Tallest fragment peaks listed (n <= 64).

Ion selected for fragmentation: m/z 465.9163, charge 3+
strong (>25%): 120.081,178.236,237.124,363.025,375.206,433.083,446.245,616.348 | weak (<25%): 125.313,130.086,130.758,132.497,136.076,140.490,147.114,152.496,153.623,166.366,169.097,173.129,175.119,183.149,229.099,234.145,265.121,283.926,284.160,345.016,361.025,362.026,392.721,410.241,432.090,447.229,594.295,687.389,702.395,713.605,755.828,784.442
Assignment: TYFSLPAAVAPMK
Posterior probability: 99%
Formula: C66H102N14O17S
Calculated monoisotopic mass: 1394.7268 Da
Mass error: +0.2 ppm
Explained intensity: 56%
Protein: Glycine--tRNA ligase (LOC113494610, A0A7E5VKI3)
Location: 599-611
Organism: Trichoplusia ni
Observed mass: 1394.727 Da
Residues whose order the peaks leave open: T1-Y2, F3-L5, A8-V9, P11-M12
Annotation: 120.08 = F immonium, 130.09 = y1-NH3, 136.08 = Y immonium, 147.11 = y1, 169.10 = internal PA, 237.12 = a2, 265.12 = b2, 375.21 = y3, 392.72 = y8^2+, 410.24 = internal PAAVA, 446.25 = y4, 594.30 = b5-H2O, 616.35 = y6, 687.39 = y7, 784.44 = y8

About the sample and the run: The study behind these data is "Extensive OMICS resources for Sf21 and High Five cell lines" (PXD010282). The study covers Spodoptera frugiperda and Trichoplusia ni. enzyme=trypsin. Fragment m/z values are singly charged equivalents where a charge could be assigned, and as recorded otherwise.